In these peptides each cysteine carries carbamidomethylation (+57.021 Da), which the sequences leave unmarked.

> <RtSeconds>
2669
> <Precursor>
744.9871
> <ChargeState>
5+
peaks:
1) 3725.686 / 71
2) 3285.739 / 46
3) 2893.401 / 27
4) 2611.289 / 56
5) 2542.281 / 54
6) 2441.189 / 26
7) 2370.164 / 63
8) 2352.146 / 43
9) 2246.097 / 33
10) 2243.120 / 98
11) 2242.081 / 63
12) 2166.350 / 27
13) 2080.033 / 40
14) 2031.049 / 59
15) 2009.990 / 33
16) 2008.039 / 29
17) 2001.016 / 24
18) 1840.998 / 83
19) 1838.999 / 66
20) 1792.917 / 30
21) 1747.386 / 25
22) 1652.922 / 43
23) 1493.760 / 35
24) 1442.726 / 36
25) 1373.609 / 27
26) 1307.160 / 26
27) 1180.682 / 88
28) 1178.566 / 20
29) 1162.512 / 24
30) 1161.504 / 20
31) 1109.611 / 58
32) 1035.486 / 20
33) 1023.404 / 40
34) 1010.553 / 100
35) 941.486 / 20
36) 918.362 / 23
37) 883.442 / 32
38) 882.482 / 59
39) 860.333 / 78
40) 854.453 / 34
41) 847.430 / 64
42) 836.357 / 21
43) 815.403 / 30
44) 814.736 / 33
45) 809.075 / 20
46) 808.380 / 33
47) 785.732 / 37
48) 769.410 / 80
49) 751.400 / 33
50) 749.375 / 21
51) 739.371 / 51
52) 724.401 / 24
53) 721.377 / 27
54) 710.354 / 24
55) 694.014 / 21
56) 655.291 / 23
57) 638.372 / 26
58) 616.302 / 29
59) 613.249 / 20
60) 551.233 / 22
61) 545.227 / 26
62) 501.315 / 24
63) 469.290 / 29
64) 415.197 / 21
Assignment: LEIGQDLIQVAVAQYADTVRPEFYFN[Deamidated]THPTKR
ID confidence: 85%
Competing matches: none close
Mods: deamidation on N26; Elemental formula: C169H258N44O51; Theoretical neutral mass: 3719.8948 Da; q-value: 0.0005; Protein match: Collagen alpha-3(VI) chain (COL6A3, P12111); Protein positions: 475-506; Organism: Homo sapiens; Neutral mass: 3719.899 Da; Order not fixed by the main ion series: L1-L7, A11-V12, A13-Q14, A16-T18, R20-F25, N26-T27, P29-R32
Peak labels:
y4 501.315
y5 638.372
y7 854.453
y13 2+ 847.430
y14 1792.917
y17 2080.033
y17 3+ 694.014
y18 2243.120
y20 3+ 814.736
b7 769.410
b8 882.482
b9 1010.553
b10 1109.611
b7-H2O 751.400

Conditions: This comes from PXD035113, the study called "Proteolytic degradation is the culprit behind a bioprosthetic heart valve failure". In terms of species, the sample is from Homo sapiens. Protease: trypsin. Instrument = maXis.